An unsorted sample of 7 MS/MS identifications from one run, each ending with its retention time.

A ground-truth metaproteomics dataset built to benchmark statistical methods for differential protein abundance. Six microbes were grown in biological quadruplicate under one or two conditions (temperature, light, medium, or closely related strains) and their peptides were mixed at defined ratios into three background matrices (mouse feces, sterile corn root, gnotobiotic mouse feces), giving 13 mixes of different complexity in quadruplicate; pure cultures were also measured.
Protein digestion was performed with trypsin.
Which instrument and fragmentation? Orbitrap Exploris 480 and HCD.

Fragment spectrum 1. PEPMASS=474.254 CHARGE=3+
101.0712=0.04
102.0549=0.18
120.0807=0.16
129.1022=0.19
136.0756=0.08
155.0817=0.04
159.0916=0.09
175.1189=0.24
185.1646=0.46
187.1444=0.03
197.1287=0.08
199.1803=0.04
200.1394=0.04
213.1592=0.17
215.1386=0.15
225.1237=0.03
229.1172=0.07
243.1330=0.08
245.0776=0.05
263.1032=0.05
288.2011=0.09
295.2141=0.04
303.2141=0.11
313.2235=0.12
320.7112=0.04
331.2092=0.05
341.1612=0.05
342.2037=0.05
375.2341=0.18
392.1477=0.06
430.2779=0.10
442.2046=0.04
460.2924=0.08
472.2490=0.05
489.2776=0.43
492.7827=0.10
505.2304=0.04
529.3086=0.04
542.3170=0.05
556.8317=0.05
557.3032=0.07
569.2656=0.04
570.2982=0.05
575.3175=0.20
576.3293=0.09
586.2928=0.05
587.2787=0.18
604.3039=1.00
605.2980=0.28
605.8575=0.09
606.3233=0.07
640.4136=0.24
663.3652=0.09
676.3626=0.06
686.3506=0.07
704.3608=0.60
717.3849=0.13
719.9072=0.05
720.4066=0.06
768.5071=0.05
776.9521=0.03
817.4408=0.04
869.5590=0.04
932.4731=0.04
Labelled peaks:
mz,ion
175.1189,y1
288.2011,y2
375.2341,y3
489.2776,y4
604.3039,y5
717.3849,y6
200.1394,b2
313.2235,b3
460.2924,b4
575.3175,b5
704.3608,b6
817.4408,b7
932.4731,b8
472.2490,y4-NH3
586.2928,y5-H2O
587.2787,y5-NH3
295.2141,b3-H2O
557.3032,b5-H2O
686.3506,b6-H2O
676.3626,a6
215.1386,internal EI-CO
225.1237,internal EI-H2O
229.1172,internal ID
243.1330,internal EI
245.0776,internal DE
263.1032,internal FD
392.1477,internal FDE
505.2304,internal IFDE
102.0549,E immonium
120.0807,F immonium
Shortlist: {"KAIFDEIDNSLR": "99%"}
Apparently also in the isolation window: LVPGWTKPIVVGR, 3+, precursor 474.63. Ions: b2 213.1592, y3 331.2092, y4 430.2779, y6 640.4136, y7 768.5071, y8 869.5590
tR = 80.6 min

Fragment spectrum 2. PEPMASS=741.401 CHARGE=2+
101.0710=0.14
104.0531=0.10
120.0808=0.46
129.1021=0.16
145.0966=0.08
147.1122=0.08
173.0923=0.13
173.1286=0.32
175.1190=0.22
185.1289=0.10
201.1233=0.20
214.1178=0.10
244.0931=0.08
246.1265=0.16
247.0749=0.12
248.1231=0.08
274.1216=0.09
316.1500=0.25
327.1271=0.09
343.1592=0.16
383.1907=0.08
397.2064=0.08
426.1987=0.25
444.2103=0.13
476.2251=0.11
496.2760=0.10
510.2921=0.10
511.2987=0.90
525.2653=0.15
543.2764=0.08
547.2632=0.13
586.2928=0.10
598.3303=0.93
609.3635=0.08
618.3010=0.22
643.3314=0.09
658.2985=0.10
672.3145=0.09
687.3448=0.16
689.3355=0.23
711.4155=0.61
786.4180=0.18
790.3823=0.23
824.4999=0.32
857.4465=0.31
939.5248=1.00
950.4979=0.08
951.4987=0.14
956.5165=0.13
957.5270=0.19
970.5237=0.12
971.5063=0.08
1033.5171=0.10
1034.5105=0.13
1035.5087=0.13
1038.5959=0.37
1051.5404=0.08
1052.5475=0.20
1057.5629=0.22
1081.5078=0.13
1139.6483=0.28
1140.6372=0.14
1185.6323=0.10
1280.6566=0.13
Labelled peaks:
mz,ion
175.1190,y1
511.2987,y5
598.3303,y6
711.4155,y7
824.4999,y8
939.5248,y9
1038.5959,y10
1139.6483,y11
214.1178,b3
343.1592,b4
444.2103,b5
543.2764,b6
658.2985,b7
971.5063,b10
426.1987,b5-H2O
525.2653,b6-H2O
129.1021,a2
173.1286,internal TV-CO
201.1233,internal TV
244.0931,internal GGE
316.1500,internal TVD
Shortlist: {"VGGETVDLLSPPAAR": "99%"}
tR = 87.9 min

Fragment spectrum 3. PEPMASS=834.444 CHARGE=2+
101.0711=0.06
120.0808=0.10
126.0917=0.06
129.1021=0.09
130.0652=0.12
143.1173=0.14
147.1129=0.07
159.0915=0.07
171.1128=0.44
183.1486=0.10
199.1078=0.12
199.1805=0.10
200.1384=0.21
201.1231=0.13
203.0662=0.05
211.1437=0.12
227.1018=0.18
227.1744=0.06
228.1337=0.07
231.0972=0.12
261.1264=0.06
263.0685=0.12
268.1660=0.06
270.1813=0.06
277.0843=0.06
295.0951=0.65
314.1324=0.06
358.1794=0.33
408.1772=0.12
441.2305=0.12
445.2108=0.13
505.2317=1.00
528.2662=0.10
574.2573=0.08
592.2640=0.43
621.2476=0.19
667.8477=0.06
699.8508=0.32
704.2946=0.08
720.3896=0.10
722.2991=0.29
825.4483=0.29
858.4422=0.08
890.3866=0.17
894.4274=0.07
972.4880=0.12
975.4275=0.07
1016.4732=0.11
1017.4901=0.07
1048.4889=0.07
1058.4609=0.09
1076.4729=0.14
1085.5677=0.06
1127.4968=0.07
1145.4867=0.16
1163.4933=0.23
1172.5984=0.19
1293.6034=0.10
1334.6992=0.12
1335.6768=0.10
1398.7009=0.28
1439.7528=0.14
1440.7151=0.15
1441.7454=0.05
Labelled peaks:
mz,ion
147.1129,y1
825.4483,y7
972.4880,y8
1085.5677,y9
1172.5984,y10
1398.7009,y12
699.8508,y12²⁺
171.1128,b2
270.1813,b3
129.1021,y1-H2O
1334.6992,y12-CH4SO
143.1173,a2
314.1324,internal PES
358.1794,internal IM(ox)P
445.2108,internal SIM(ox)P
574.2573,internal PESIM(ox)
120.0808,F immonium
Shortlist: {"AVVPESIM(ox)PSYAFLK": "99%"}
Apparently also in the isolation window: TPTYGSDPAWSPLM(ox)E, 2+, precursor 834.37. Ions: b2 199.1078, y2 295.0951, y3 408.1772, y4 505.2317, y5 592.2640, b7 722.2991, b9 890.3866, b10 1076.4729, b11 1163.4933
tR = 110.8 min

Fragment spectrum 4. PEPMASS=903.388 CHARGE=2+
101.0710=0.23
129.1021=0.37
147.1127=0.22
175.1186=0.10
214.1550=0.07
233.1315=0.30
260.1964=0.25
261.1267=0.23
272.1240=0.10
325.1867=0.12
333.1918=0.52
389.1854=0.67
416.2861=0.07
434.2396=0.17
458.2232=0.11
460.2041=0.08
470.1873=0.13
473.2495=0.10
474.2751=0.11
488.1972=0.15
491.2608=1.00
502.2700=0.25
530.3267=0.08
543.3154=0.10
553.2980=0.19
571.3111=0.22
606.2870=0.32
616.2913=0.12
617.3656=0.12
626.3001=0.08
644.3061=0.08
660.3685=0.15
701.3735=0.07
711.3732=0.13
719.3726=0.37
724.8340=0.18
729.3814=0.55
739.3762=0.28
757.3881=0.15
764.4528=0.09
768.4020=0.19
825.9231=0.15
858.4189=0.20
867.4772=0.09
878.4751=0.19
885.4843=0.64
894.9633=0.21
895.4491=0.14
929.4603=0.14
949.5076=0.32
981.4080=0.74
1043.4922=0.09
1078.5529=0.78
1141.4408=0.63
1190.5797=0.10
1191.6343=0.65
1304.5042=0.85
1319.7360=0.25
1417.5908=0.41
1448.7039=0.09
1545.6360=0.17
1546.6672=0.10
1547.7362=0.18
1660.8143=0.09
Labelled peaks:
mz,ion
175.1186,y1
981.4080,y7
1141.4408,y8
1304.5042,y9
1417.5908,y10
1545.6360,y11
261.1267,b2
389.1854,b3
502.2700,b4
325.1867,b3-CH4SO
233.1315,a2
474.2751,a4
101.0710,Q immonium
Shortlist: {"M(ox)LQIYC(cam)PYC(cam)QEER": "99%"}
Apparently also in the isolation window: GVDSEKIEANFSNGVLK, 2+, precursor 903.97. Ions: y1 147.1127, y2 260.1964, b3 272.1240, y4 416.2861, b5 488.1972, y5 530.3267, b6 616.2913, y6 617.3656, b7 729.3814, b8 858.4189, y8 878.4751, b9 929.4603, y9 949.5076, y10 1078.5529, y11 1191.6343, y12 1319.7360, b15 1547.7362, b16 1660.8143
tR = 78.0 min

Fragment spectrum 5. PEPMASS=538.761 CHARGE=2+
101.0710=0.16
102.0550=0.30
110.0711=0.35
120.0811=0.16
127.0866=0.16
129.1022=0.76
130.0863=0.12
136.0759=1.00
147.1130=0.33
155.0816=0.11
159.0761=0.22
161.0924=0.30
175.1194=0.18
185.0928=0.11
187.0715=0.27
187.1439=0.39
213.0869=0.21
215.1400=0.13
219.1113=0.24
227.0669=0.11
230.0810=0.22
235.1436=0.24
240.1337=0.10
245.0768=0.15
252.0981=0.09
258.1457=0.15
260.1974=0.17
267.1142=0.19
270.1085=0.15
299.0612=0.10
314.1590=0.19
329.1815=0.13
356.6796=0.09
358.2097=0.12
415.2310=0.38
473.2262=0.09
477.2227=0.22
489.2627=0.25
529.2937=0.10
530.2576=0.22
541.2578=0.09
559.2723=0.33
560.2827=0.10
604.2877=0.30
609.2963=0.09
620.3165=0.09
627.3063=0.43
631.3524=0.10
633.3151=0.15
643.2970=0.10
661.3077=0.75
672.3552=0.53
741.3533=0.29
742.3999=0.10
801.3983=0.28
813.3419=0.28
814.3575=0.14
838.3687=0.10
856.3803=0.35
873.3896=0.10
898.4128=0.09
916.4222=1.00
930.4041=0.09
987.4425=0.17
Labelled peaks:
mz,ion
161.0924,y2
329.1815,b3
559.2723,b5
672.3552,b6
801.3983,b7
916.4222,b8
930.4041,y9-H2O
541.2578,b5-H2O
898.4128,b8-H2O
102.0550,E immonium
Shortlist: {"KAETEIEDAA": "98%"}
tR = 43.2 min

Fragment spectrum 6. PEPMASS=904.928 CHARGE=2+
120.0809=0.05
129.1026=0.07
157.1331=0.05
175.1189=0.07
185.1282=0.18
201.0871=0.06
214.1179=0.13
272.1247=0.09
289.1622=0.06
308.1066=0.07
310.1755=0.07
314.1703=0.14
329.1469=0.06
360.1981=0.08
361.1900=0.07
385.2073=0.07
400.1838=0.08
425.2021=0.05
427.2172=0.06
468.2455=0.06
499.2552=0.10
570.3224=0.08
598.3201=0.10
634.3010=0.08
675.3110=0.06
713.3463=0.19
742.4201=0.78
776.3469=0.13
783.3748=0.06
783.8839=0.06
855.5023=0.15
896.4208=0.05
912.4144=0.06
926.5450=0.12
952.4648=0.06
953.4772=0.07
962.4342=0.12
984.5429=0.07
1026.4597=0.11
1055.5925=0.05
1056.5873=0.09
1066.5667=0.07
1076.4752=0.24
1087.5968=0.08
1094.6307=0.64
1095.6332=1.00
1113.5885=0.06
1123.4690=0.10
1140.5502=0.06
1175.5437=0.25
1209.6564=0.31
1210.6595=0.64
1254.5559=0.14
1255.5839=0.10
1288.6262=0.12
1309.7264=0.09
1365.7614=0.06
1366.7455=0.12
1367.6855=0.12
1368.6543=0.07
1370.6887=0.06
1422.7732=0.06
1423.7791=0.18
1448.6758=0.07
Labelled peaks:
mz,ion
175.1189,y1
675.3110,y6
776.3469,y7
962.4342,y8
1076.4752,y9
1175.5437,y10
1288.6262,y11
1448.6758,y12
214.1179,b2
361.1900,b3
634.3010,b5
896.4208,prec-NH3²⁺
120.0809,F immonium
Shortlist: {"VNFC(cam)IVNWTNEEGAR": "99%"}
Apparently also in the isolation window: LAEAGGVDPAAIPTALAGGR, 2+, precursor 903.99. Ions: b2 185.1282, y3 289.1622, b3 314.1703, y4 360.1981, b4 385.2073, b7 598.3201, b8 713.3463, y8 742.4201, y9 855.5023, y10 926.5450, y12 1094.6307, y13 1209.6564, y16 1422.7732
tR = 103.0 min

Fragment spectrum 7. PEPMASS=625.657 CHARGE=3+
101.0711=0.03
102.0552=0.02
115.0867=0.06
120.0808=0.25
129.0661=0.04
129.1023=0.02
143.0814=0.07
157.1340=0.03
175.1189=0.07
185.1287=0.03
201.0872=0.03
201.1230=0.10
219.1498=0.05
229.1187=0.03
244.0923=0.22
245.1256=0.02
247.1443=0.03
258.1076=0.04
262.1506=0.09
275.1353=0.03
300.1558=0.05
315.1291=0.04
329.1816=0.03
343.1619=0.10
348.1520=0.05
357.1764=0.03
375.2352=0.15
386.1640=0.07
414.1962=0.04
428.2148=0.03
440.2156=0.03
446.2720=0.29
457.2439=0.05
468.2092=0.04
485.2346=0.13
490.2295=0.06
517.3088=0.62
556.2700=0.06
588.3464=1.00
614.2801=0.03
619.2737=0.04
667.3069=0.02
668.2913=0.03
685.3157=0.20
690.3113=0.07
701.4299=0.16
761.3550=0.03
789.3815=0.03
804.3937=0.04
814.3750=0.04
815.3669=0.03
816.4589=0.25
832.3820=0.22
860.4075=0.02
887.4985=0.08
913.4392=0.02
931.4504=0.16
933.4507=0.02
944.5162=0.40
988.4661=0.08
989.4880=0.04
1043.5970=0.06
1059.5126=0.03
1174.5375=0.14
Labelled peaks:
mz,ion
175.1189,y1
262.1506,y2
375.2352,y3
446.2720,y4
517.3088,y5
588.3464,y6
701.4299,y7
816.4589,y8
887.4985,y9
944.5162,y10
143.0814,b2
258.1076,b3
386.1640,b4
485.2346,b5
556.2700,b6
685.3157,b7
832.3820,b8
931.4504,b9
988.4661,b10
1059.5126,b11
1174.5375,b12
245.1256,y2-NH3
468.2092,b5-NH3
667.3069,b7-H2O
668.2913,b7-NH3
814.3750,b8-H2O
913.4392,b9-H2O
115.0867,a2
457.2439,a5
804.3937,a8
129.0661,internal GA
157.1340,internal IA-CO
185.1287,internal IA
201.0872,internal AE
201.1230,internal LS
219.1498,internal FV-CO
229.1187,internal DI
244.0923,internal DQ
247.1443,internal FV
300.1558,internal VAE
315.1291,internal ADQ
343.1619,internal DQV
357.1764,internal GADI
414.1962,internal ADQV
428.2148,internal QVAE
101.0711,Q immonium
102.0552,E immonium
120.0808,F immonium
Shortlist: {"AADQVAEFVGADIAAALSR": "99%"}
tR = 123.4 min